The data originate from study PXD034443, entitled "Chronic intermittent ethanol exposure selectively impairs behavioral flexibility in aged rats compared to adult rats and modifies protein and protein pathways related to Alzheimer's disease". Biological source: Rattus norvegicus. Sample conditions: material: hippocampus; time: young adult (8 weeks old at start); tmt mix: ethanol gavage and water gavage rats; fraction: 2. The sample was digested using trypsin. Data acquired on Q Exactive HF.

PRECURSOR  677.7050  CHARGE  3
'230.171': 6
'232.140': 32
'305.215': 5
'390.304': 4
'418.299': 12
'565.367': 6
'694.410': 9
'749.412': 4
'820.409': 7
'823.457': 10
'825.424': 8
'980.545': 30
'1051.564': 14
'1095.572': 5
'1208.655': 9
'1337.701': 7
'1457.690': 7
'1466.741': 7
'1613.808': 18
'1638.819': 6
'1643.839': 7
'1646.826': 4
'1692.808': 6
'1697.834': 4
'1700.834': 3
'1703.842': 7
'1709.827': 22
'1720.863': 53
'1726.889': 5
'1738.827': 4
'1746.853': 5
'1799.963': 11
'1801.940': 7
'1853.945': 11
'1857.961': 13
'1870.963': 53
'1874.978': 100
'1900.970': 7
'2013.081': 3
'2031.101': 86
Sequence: [+304.2071]-LFEELDSNK[+304.2071]DGR
Chance of being right: 99%
Alternative assignments: none
PTMs: a TMTpro tag on the N-terminus and a TMTpro tag on K9 | Share of listed intensity explained: 43% | Bonds covered: 7 of 11 | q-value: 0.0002 | Order not shown by the fragments: S7-D10, G11-R12
Explained peaks: y(2) (232.140), cleaved tag (305.215), a(1) (390.304), b(1) (418.299), b(2) (565.367), b(3) (694.410), internal DSNK[+304.2071] (749.412), b(4) (823.457), y(6) (980.545), b(6) (1051.564), y(7) (1095.572), y(8) (1208.655), y(9) (1337.701), y(10) (1466.741), y(11) (1613.808), b(10) (1799.963), prec (2031.101)